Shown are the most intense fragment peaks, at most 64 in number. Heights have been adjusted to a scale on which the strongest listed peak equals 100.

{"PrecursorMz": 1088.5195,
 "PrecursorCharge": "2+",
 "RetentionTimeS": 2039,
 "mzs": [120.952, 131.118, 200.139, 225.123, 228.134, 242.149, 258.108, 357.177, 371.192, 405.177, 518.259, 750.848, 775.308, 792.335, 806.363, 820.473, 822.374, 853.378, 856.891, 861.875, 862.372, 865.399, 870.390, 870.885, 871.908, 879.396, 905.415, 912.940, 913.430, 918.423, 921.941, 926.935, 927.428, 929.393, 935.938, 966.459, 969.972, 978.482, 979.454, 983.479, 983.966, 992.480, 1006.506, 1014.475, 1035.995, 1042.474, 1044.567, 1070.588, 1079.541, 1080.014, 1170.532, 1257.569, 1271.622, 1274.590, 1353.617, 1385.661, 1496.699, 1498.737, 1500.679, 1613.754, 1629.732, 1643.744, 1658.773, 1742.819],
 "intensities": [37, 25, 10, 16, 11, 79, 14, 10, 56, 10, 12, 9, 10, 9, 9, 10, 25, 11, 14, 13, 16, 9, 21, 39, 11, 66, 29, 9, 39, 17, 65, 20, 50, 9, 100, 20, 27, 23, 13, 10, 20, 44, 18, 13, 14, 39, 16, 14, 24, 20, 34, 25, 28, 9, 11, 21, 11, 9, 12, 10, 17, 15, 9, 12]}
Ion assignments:
y9: 1006.506
y11 +HQ: 1271.622
y13 +NL: 1498.737
y14 +C(+57.02): 1658.773
b2 +IQ: 242.149
b3 +E: 371.192
b4 +F: 518.259
b6 +C(+57.02)N: 792.335
b7 +L: 905.415
b8 +H: 1042.474
b9 +Q: 1170.532
b10 +S: 1257.569
b11 +K: 1385.661
b13 +EE: 1643.744
b13++: 822.374
b14++ +N: 879.396
b15++ +L: 935.938
b16++ +I: 992.480
b17++ +S: 1035.995
b2-NH3: 225.123
b6-NH3: 775.308
b12-H2O: 1496.699
b14-H2O++: 870.390
b14-NH3++: 870.885
b15-H2O++: 926.935
b15-NH3++: 927.428
b16-H2O++: 983.479
b16-NH3++: 983.966
a8: 1014.475
p-NH3++: 1080.014
int(NL-CO): 200.139
int(NL): 228.134
int(QE): 258.108
int(ENL): 357.177
int(QEF): 405.177
Interpretation: IQEFC(+57.02)NLHQSKEENLISS 99%
Precursor error: -1.0 ppm; Bonds covered: 15 of 17; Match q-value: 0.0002; From protein: Cytosolic Fe-S cluster assembly factor NUBP1 (NUBP1, P53384); Protein's organism: Homo sapiens; Observed mass: 2175.024 Da; Order taken from the database: I1-Q2

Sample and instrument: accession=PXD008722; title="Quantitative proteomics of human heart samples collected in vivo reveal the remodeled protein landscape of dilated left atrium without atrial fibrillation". The sample analysed here came from Homo sapiens. The sample: material: right atrium biopsy; clinical group: mitral valve regurgitation; fraction: 8. Enzyme used for proteolysis: trypsin. Instrument used: Q Exactive. Fragmentation used: HCD.